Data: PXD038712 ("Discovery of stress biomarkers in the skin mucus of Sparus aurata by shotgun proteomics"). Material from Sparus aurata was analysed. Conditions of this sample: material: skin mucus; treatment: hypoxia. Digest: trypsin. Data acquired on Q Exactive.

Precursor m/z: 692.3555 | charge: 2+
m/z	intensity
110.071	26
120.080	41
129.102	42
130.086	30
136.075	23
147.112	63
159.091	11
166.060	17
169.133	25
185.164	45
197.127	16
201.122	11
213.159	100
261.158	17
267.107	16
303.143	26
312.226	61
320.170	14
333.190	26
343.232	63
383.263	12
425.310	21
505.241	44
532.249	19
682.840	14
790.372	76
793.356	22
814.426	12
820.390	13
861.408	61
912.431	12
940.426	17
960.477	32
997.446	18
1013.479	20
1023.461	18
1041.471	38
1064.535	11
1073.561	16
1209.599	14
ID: YRPDFNFTPVK [0.99]
PTMs: none; Formula: C66H94N16O17; Cleavages seen: 6 of 10; From protein: GDP-L-fucose synthase (GFUS, A0A671UWY8); Location: 295-305; Neutral mass: 1382.696 Da
Ion assignments: 120.080 = imm. F; 129.102 = y1-H2O; 130.086 = y1-NH3; 136.075 = imm. Y; 147.112 = y1; 303.143 = b2-NH3; 320.170 = b2; 343.232 = y3; 532.249 = b4; 793.356 = b6; 912.431 = a7; 940.426 = b7; 1013.479 = a8; 1023.461 = b8-H2O; 1041.471 = b8; 1064.535 = y9
Probable co-eluting peptide: LVVLVAPSTPTC(+57.02)K (2+), giving 213.159 = b2; 312.226 = b3; 425.310 = b4; 505.241 = y4; 790.372 = y7; 861.408 = y8; 960.477 = y9; 1073.561 = y10